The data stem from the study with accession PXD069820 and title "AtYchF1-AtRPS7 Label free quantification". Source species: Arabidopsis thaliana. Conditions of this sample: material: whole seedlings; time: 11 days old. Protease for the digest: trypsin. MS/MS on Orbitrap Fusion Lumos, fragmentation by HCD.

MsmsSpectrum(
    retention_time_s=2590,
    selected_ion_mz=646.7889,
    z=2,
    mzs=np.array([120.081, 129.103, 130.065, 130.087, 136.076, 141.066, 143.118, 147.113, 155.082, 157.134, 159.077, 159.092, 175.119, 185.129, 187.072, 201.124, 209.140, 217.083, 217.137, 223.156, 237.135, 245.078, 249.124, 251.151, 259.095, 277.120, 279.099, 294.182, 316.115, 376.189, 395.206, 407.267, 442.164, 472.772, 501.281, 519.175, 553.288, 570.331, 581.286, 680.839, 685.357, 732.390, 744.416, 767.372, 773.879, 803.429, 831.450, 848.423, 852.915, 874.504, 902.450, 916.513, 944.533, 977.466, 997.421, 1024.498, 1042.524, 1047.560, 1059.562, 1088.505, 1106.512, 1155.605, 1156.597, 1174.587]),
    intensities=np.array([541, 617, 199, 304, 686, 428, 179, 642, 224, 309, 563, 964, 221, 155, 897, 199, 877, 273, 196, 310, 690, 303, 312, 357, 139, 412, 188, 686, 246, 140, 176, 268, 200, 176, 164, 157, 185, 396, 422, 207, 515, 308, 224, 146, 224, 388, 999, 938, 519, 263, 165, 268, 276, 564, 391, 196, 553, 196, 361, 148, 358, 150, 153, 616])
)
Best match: ADEEYDYLFK [0.99]
Chemical formula: C60H81N11O21
Monoisotopic mass: 1291.5608 Da
Share of listed intensity explained: 36%
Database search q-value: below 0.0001
Peak assignments: 120.081 is imm(F), 129.103 is y1-H2O, 130.087 is y1-NH3, 136.076 is imm(Y), 147.113 is y1, 159.077 is a2, 187.072 is b2, 294.182 is y2, 316.115 is b3, 407.267 is y3, 442.164 is internal YDY, 570.331 is y4, 685.357 is y5, 848.423 is y6, 977.466 is y7, 1088.505 is y8-H2O, 1106.512 is y8